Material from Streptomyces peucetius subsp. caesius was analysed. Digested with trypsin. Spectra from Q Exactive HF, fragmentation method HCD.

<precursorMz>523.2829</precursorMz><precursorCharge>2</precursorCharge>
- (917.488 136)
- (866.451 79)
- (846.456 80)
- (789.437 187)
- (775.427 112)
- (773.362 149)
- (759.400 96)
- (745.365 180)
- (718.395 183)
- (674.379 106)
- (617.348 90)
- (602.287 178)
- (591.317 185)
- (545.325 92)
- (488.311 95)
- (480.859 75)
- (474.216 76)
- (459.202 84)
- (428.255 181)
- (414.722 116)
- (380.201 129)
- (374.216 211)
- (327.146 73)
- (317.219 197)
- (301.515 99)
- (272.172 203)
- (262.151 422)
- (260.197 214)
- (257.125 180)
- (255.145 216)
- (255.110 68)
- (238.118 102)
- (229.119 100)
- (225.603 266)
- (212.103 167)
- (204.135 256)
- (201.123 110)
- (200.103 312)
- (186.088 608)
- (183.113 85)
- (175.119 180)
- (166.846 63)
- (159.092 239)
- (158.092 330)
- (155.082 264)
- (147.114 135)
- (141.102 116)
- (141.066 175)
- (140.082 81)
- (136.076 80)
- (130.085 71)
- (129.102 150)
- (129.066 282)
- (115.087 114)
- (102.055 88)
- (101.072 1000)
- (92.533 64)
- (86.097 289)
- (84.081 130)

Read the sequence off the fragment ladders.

Precursor m/z 523.2829, charge 2+, neutral mass 1044.551 Da.

y ions read from the C-terminal end; the starting point is water plus a proton (19.018):
y1 147.114: +128.096 = K
y2 260.197: +113.083 = L/I
y4 488.311: +228.114 = a gap (could be D + L/I, or E + V, in either order)
y5 617.348: +129.037 = E
y6 718.395: +101.047 = T
y7 789.437: +71.042 = A
y ion 917.488: +128.051 = a gap (could be Q, or A + G, in either order)
The whole peptide (MH+) lies 128.07 above the last y ion, matching A with the terminal +57.02

b ions read from the N-terminal end; the starting point is a proton (1.007):
b1 129.066: +128.059 = A with the terminal +57.02
b2 186.088: +57.022 = G
b3 257.125: +71.037 = A

Result: (cam)-AGAATE[gap 228.114]LK, incomplete where a mass is shown. L stands for leucine or isoleucine, which have the same mass.

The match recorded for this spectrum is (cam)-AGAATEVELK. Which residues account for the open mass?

VE accounts for the 228.114 gap (calc. 228.111).
Total: 1044.545 Da calculated, 1044.551 Da from the precursor.

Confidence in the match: good
Annotated peaks:
m/z 84.081: imm K-17
m/z 86.097: imm L/I
m/z 101.072: a1
m/z 102.055: imm E
m/z 129.066: b1
m/z 129.102: y1-18
m/z 130.085: y1-17
m/z 147.114: y1
m/z 158.092: a2
m/z 186.088: b2
m/z 200.103: internal GAA
m/z 257.125: b3
m/z 260.197: y2
m/z 488.311: y4
m/z 617.348: y5
m/z 718.395: y6
m/z 789.437: y7
m/z 917.488: y9